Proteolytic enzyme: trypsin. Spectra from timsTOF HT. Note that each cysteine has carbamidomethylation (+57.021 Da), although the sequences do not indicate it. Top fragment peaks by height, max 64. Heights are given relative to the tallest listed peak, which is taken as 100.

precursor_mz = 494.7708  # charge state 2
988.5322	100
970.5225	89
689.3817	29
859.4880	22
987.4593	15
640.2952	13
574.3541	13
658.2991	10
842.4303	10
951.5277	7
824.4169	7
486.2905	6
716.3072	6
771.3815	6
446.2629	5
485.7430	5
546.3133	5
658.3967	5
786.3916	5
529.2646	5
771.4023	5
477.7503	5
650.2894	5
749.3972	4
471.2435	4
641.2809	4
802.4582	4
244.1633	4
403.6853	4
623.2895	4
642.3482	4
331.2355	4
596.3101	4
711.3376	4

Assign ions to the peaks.
331.2355 is y3, 446.2629 is y4, 574.3541 is y5, 689.3817 is y6, 802.4582 is y7, 859.4880 is y8, 658.2991 is b6, 771.3815 is b7, 842.4303 is b8, 640.2952 is b6-H2O, 641.2809 is b6-NH3, 824.4169 is b8-H2O, 988.5322 is precursor

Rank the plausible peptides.
  EGIDKDLAK | 99%

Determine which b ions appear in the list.
b6, b7 and b8.

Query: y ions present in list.
y3, y4, y5, y6, y7 and y8.

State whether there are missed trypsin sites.
1; cleavage was missed after K5.